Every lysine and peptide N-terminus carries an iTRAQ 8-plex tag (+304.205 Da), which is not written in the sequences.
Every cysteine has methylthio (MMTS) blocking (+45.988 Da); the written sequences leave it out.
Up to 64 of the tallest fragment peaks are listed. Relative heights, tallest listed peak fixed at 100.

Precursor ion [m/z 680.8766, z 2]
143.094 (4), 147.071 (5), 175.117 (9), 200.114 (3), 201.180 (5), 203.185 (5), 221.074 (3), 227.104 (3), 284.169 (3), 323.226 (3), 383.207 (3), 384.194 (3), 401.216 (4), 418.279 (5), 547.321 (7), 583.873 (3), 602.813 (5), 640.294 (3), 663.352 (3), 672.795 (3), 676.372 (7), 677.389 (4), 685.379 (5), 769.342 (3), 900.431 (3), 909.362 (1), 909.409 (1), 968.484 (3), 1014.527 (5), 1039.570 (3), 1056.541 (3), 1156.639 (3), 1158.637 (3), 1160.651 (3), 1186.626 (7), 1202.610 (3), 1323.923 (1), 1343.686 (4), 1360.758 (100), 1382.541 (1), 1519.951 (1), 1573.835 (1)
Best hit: LEEQRPER
Confidence in the match: fair
Alternative assignments: none close
Measured neutral mass: 1359.739 Da
Annotated peaks: y1 175.117; y3-18 383.207; y3-17 384.194; y3 401.216; b3 676.372; y5 685.379; b6-18 1039.570; a7 1158.637; b7 1186.626

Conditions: Derived from Homo sapiens. Sample details: strain: Calu-3; material: cells. The enzyme used for digestion was trypsin. The mass spectrometer was TripleTOF 5600.